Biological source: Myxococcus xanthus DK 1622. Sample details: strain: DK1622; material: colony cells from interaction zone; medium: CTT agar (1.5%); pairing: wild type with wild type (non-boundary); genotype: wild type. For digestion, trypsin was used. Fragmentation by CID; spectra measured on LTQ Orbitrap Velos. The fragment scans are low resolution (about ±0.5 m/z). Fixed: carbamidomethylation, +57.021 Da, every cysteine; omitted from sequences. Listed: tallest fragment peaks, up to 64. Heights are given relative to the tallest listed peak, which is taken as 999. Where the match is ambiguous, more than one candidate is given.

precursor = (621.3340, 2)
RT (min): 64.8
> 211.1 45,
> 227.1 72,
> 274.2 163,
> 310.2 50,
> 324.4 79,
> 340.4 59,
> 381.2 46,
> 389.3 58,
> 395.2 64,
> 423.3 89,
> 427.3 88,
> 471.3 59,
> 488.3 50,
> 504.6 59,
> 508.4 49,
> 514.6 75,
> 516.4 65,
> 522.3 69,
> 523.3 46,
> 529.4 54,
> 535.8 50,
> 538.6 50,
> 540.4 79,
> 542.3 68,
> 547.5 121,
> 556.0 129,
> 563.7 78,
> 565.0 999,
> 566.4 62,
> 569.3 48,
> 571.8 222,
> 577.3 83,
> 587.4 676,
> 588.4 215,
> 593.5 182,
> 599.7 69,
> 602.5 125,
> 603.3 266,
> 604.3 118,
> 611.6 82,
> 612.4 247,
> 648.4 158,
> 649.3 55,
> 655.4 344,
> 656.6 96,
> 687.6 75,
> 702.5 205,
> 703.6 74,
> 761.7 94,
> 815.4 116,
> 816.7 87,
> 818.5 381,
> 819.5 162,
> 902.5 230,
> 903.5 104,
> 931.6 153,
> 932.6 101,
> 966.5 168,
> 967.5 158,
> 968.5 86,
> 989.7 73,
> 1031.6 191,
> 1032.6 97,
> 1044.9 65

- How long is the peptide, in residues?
  The peptide is 11 residues long.

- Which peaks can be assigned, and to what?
  m/z 587.4: y5
m/z 702.5: y6 +D
m/z 815.4: y7 +L
m/z 902.5: y8 +S
m/z 1031.6: y9 +E
m/z 516.4: y9++
m/z 565.0: y10++ +P
m/z 211.1: b2 +LP
m/z 340.4: b3 +E
m/z 427.3: b4 +S
m/z 540.4: b5 +L
m/z 655.4: b6 +D
m/z 569.3: y5-H2O
m/z 556.0: y10-H2O++
m/z 522.3: b5-H2O
m/z 612.4: prec-H2O++
m/z 588.4: y5 iso1
m/z 656.6: b6 iso1
m/z 703.6: y6 iso1
m/z 903.5: y8 iso1
m/z 1032.6: y9 iso1

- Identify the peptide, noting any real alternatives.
  LPESLDPETLK 0.99

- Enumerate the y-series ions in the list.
  y5, y6, y7, y8, y9 and y10.